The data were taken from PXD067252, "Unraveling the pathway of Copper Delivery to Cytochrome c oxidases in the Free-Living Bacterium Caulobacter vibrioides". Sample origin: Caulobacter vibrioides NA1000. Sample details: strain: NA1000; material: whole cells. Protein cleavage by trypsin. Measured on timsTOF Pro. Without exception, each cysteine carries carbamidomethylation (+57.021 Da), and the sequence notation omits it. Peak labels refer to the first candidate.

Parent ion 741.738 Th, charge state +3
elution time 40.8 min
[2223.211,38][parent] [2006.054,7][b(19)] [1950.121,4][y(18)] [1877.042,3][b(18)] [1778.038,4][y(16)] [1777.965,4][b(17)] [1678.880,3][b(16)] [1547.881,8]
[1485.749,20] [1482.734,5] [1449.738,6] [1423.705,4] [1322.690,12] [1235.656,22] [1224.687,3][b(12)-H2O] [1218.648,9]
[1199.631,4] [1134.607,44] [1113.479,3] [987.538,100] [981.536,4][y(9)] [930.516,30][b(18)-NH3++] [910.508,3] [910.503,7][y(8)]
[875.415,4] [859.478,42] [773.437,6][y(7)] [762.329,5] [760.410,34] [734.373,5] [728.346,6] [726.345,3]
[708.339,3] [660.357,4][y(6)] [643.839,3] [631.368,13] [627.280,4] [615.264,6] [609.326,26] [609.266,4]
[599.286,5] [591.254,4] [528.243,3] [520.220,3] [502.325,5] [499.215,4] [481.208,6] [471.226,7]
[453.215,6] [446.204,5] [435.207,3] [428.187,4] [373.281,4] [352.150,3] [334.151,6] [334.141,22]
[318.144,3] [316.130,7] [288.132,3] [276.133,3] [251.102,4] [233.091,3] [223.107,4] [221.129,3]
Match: GTDATTKPMLLLAHIDVVEAK
Probability correct: 90%
PTMs: none; Matched intensity: 18%; Bond coverage: 10 of 20; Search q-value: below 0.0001; From protein: N-acyl-L-amino acid amidohydrolase (CCNA_03347, A0A0H3CEN1); Protein's organism: Caulobacter vibrioides; Measured neutral mass: 2222.192 Da